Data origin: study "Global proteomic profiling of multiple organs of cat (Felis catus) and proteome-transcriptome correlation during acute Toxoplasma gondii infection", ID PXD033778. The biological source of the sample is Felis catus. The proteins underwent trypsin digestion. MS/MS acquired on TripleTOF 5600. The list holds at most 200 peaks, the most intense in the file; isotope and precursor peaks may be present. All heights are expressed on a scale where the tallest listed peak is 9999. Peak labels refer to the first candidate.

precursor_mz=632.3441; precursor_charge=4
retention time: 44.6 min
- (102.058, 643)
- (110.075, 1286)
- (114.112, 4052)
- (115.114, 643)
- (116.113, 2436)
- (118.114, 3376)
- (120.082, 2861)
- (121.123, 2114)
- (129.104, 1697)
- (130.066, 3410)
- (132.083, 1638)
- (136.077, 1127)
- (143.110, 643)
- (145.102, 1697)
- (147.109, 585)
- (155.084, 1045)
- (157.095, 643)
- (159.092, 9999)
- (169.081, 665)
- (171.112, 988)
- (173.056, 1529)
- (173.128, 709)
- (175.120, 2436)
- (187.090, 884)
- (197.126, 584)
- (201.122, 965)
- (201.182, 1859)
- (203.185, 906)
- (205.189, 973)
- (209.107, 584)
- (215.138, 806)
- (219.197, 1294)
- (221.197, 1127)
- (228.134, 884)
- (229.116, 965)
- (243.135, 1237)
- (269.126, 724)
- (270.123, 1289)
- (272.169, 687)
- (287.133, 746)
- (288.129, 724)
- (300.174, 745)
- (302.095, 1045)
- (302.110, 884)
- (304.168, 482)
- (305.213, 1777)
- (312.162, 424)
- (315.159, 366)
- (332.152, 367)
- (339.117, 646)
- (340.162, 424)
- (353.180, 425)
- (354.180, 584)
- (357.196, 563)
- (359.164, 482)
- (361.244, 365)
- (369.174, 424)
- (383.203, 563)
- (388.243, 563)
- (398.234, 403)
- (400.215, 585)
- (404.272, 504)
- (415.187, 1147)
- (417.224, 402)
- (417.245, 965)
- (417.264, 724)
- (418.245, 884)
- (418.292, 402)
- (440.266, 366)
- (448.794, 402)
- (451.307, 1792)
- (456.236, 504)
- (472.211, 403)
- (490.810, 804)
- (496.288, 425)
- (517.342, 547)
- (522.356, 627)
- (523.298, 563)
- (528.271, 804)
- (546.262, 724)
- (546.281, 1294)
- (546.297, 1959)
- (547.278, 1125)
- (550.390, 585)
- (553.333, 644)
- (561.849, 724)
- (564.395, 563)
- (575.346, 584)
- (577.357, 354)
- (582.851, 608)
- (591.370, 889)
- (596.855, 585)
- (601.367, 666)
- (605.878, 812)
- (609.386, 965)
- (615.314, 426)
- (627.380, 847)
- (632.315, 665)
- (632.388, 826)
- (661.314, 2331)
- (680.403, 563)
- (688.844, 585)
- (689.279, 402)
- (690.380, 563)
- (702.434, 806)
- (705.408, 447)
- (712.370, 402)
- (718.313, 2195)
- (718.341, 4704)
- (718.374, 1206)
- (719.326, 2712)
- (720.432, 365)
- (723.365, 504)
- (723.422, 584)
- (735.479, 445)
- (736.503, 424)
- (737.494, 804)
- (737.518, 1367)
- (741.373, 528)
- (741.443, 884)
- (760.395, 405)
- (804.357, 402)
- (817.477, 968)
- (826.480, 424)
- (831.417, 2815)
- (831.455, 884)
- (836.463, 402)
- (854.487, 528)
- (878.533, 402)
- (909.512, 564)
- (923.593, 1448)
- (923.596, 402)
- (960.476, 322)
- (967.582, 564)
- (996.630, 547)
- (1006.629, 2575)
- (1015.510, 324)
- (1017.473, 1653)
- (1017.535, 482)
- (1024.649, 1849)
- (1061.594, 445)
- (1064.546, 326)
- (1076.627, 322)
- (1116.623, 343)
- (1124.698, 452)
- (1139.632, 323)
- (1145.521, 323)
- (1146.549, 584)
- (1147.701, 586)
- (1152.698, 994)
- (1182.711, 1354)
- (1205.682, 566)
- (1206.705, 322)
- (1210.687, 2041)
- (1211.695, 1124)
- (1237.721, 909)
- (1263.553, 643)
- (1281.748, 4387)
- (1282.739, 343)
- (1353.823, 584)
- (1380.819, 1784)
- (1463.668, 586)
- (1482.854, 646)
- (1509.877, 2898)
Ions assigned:
- y1 +R, 175.120
- y3 +LE, 417.245
- y4 +E, 546.281
- y5 +D, 661.314
- y6 +G, 718.341
- y7 +L, 831.417
- y9 +EW, 1146.549
- b1 +(+304.21)-K(+304.21), 737.518
- b2 +W, 923.593
- b3 +T, 1024.649
- b5 +WA, 1281.748
- b6 +V, 1380.819
- b7 +E, 1509.877
- y2-NH3, 287.133
- y3-NH3, 400.215
- y4-H2O, 528.271
- b3-H2O, 1006.629
- b4-H2O(2+), 596.855
- a3, 996.630
- Imm-W, 159.092
- intact tag, 305.213
- reporter ion, 114.112
- reporter ion, 115.114
- reporter ion, 116.113
- reporter ion, 118.114
Proposed peptide: (+304.21)-K(+304.21)WTWAVEWLGDELER 0.99
Modifications: an iTRAQ 8-plex tag on the N-terminus and an iTRAQ 8-plex tag on K1
Elemental formula: C104[13C]14H176N28[15N]2O31
Theoretical neutral mass: 2525.3528 Da
Precursor mass error: -2.2 ppm
Explained intensity: 34%
Observed mass: 2525.347 Da